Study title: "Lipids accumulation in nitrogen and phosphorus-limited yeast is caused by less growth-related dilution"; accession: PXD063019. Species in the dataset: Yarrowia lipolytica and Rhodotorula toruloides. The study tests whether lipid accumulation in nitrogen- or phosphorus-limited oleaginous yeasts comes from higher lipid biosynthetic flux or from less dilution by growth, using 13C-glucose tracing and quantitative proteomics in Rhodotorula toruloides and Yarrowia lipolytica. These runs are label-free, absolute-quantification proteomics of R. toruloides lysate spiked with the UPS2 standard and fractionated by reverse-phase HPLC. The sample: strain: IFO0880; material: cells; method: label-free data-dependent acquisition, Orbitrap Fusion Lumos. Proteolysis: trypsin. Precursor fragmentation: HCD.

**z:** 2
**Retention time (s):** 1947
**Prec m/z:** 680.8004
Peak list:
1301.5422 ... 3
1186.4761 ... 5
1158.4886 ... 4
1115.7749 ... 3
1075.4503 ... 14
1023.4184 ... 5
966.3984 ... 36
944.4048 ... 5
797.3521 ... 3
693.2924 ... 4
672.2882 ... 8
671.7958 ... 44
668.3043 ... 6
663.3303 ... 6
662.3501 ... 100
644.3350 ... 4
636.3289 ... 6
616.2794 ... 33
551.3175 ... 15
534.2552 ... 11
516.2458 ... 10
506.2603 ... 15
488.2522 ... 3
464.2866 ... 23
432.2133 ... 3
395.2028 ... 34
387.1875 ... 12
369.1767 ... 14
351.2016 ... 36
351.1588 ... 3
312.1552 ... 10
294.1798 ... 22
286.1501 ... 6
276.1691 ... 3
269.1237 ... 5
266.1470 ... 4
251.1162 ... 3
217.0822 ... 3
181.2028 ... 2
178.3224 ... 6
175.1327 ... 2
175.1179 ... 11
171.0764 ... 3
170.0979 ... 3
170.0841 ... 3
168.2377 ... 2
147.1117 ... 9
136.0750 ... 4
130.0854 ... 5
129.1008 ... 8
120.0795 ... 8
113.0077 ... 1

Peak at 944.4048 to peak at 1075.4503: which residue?
The step is 131.0455; methionine (M) has residue mass 131.0405 and matches it.

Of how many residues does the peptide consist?
The peptide is 11 residues long.

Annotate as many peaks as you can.
120.0795 → immonium F
136.0750 → immonium Y
175.1179 → y1
269.1237 → b2-NH3
286.1501 → b2
395.2028 → y3
616.2794 → y10²⁺
668.3043 → y6
671.7958 → precursor-H2O²⁺
672.2882 → precursor-NH3²⁺
693.2924 → b5
797.3521 → y7
944.4048 → y8
966.3984 → b8
1023.4184 → b9
1075.4503 → y9
1158.4886 → a10
1186.4761 → b10

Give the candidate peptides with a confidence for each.
1) ERMFEASDGYR: secure